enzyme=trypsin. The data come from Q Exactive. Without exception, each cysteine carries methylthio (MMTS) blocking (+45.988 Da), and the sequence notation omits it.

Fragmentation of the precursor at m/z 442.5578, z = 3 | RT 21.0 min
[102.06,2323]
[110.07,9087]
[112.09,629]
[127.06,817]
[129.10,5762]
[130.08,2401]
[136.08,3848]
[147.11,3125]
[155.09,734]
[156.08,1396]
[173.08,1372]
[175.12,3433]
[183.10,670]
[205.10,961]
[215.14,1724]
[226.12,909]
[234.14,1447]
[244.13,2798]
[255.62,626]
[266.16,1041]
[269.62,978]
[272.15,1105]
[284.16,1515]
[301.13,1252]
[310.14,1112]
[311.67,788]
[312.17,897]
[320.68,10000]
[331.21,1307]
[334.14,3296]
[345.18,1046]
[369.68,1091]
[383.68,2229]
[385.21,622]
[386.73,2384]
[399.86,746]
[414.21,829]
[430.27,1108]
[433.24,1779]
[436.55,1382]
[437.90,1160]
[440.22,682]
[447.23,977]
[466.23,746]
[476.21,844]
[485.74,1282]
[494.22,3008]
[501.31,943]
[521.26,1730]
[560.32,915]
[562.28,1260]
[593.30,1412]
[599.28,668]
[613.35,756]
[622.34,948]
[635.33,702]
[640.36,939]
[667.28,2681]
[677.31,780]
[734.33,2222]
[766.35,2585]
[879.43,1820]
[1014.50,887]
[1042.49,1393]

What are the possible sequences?
HRDEEVIYHK
Posterior probability: 99%

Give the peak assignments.
ion	m/z
y3	447.23
y4	560.32
b3 2+	205.10
b4 2+	269.62
b5	667.28
b5 2+	334.14
b6	766.35
b6 2+	383.68
b7	879.43
b7 2+	440.22
b8	1042.49
y2-H2O	266.16
y4-NH3 2+	272.15
a8	1014.50
parent-H2O 3+	436.55
imm E	102.06
imm H	110.07
imm Y	136.08

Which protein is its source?
Endothelin-converting enzyme 1 (ECE1, A0A8V0ZHS1), residues 319 to 328 (not unique: other genes encoding it, 1).

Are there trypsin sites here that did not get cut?
The missed-cleavage count is 1, with no cut after R2.

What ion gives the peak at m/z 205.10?
m/z 205.10 is b3 2+: the first 3 residues (HRD), charge 2+.

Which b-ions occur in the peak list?
b3, b4, b5, b6, b7 and b8.